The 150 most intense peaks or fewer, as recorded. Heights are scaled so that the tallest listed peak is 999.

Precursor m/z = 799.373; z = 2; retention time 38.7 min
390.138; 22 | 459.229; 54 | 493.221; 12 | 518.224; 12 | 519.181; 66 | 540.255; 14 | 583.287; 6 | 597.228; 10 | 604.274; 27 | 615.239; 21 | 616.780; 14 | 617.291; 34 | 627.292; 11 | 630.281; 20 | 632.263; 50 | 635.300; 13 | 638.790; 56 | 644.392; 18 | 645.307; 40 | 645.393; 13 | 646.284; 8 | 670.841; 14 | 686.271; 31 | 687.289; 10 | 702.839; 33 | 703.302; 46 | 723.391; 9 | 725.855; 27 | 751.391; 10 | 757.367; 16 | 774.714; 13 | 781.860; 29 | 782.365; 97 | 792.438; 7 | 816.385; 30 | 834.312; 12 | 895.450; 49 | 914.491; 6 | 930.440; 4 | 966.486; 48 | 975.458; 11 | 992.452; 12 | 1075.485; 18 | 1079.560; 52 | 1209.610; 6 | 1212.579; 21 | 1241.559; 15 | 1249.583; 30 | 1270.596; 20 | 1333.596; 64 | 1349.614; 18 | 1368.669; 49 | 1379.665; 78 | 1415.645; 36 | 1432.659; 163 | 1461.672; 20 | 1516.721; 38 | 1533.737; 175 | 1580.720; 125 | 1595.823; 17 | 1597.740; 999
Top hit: M(ox)AGNELAIHWHGVF, probability 99%
Modified residues: oxidation on M1 | Cleavage: one end was not made by the enzyme
Identified fragments:
mz,ion
459.229,y4
645.307,y5
782.365,y6
895.450,y7
966.486,y8
1079.560,y9
1379.665,y12
725.855,y13++
390.138,b4
519.181,b5
632.263,b6
703.302,b7
816.385,b8
638.790,b11++
1333.596,b12
1432.659,b13
615.239,b6-NH3
686.271,b7-NH3
1212.579,b11-CH4SO
630.281,b11-NH3++
1368.669,b13-CH4SO
1415.645,b13-NH3
1597.740,p
518.224,internal HWHG

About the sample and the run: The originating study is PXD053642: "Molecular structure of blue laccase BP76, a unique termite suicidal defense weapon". Organism of origin: Neocapritermes taracua. Recorded for this sample: material: purified blue laccase BP76 protein; extract: LysC and trypsin digest. Enzyme used for proteolysis: trypsin. Acquired on timsTOF SCP.